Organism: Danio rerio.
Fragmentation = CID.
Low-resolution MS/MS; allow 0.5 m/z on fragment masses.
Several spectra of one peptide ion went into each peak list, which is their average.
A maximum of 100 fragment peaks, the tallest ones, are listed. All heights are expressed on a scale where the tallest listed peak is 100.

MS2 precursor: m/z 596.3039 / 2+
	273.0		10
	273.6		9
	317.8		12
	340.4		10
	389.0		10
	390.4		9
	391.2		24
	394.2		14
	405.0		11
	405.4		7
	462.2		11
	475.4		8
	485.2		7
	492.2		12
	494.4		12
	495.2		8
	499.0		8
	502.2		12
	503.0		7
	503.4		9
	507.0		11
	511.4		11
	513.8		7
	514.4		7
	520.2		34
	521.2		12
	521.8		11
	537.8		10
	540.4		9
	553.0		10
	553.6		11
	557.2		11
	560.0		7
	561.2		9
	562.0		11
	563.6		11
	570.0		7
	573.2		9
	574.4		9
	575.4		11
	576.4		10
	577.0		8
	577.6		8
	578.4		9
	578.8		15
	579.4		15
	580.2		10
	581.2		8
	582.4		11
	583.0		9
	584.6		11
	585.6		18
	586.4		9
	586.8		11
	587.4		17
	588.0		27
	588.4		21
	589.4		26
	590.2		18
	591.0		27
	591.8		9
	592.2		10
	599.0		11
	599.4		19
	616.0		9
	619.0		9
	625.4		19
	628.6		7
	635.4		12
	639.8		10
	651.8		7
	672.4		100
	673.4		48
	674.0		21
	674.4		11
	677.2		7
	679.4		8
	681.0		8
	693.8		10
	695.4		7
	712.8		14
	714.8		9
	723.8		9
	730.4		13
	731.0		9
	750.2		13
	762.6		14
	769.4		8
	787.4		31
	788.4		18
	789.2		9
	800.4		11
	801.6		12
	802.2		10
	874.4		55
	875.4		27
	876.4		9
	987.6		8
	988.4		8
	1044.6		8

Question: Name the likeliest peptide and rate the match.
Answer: FGISDPLASER (confidence 99%)

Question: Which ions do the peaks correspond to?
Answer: 391.2 y3; 405.4 b4; 462.2 y4; 485.2 y9-H2O^2+; 502.2 b5-H2O; 513.8 y10-H2O^2+; 520.2 b5; 521.2 b5 M+1; 575.4 y5; 587.4 prec-H2O^2+; 672.4 y6; 673.4 y6 M+1; 730.4 b7; 769.4 y7-H2O; 787.4 y7; 788.4 y7 M+1; 874.4 y8; 875.4 y8 M+1; 987.6 y9; 1044.6 y10

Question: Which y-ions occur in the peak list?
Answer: y3, y4, y5, y6, y7, y8, y9 and y10.